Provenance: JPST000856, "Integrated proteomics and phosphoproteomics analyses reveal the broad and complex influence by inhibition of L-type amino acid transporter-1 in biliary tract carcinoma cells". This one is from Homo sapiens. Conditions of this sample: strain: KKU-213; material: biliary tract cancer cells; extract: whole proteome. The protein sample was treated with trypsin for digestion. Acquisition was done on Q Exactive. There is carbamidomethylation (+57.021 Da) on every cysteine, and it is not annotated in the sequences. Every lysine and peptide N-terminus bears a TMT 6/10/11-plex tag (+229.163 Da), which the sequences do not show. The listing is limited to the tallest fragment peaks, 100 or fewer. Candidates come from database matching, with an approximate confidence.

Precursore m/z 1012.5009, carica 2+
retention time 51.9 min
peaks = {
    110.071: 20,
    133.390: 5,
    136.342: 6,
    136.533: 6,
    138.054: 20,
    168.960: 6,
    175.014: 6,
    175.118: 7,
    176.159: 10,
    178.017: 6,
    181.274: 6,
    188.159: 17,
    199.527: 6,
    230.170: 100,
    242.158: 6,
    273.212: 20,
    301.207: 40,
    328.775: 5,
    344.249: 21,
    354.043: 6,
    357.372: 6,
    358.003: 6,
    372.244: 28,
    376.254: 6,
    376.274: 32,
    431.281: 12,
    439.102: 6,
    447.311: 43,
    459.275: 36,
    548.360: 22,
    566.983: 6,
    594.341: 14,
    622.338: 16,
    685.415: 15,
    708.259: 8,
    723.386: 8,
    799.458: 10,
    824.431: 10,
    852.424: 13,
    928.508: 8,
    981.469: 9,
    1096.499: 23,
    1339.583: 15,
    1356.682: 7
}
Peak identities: Imm-H 110.071, tag ion 230.170, a(1)+ 273.212, b(1)+ 301.207, a(2)+ 344.249, b(2)+ 372.244, y(1)+ 376.274, a(3)+ 431.281, y(2)+ 447.311, b(3)+ 459.275, y(3)+ 548.360, a(4)+ 594.341, b(4)+ 622.338, y(4)+ 685.415, b(5)+ 723.386, y(5)+ 799.458, a(6)+ 824.431, b(6)+ 852.424, y(6)+ 928.508, b(7)+ 981.469, b(8)+ 1096.499, b(10)+ 1339.583
Top candidate: AASYTEEDENHTAK - high
Modifications: only the fixed ones; Precursor error: -1.4 ppm; Share of listed intensity explained: 76%; Backbone bonds with an ion: 13 of 13